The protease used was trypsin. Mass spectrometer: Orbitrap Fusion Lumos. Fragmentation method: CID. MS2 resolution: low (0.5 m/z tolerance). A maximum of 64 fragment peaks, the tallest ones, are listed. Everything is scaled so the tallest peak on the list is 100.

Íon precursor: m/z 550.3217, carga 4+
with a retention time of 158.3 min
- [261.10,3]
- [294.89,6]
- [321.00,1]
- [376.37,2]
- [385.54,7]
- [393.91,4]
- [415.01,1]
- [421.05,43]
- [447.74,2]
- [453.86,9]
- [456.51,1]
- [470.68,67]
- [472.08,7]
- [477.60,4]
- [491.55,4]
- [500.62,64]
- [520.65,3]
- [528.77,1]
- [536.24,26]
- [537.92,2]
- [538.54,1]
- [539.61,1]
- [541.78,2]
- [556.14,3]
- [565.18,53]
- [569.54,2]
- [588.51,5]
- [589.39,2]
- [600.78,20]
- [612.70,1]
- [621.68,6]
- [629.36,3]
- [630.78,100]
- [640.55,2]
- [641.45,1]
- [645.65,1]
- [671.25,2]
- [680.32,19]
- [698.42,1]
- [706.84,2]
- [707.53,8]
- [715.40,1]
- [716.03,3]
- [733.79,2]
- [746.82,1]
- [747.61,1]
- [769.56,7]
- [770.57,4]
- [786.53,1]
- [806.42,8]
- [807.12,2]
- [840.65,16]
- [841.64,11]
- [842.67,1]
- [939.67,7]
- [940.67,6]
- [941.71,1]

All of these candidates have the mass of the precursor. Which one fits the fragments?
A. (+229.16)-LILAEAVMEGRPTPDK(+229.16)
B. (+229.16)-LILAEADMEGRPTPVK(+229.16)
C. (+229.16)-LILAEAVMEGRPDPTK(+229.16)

Answer: A
b and y ions with a match: 24 for A, 14 for B and 20 for C.

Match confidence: very strong, 99%
Marked peaks:
ion	m/z
y3^2	294.89
y1	376.37
y5^2	393.91
y9^3 or b6^2	421.05
y10^3	453.86
y7^2	500.62
b8^2	536.24
y8^2	565.18
y3	588.51
y3+i	589.39
b9^2	600.78
y9^2	630.78
b4	640.55
y10^2	680.32
b6	840.65
b7	939.67